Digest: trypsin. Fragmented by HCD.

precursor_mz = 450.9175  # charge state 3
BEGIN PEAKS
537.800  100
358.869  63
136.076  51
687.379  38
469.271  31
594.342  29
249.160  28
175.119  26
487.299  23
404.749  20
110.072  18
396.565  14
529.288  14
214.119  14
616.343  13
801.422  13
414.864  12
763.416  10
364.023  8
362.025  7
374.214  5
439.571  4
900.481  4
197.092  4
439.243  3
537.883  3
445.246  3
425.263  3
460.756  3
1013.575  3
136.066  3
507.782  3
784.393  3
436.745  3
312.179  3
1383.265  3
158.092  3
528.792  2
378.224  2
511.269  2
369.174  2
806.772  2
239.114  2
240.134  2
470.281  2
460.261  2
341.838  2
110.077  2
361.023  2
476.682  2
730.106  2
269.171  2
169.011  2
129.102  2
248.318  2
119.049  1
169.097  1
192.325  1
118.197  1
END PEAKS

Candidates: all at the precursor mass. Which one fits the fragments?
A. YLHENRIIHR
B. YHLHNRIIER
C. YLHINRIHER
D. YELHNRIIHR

A

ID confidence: 99%
Fragment ions:
  110.072 imm(H)
  136.076 imm(Y)
  158.092 y1-NH3
  175.119 y1
  249.160 a2
  312.179 y2
  358.869 y8+++
  396.565 y9+++
  404.749 y6++
  425.263 y3
  445.246 precursor-NH3+++
  460.261 y7-H2O++
  460.756 y7-NH3++
  469.271 y7++
  528.792 y8-H2O++
  529.288 y8-NH3++
  537.800 y8++
  594.342 y9++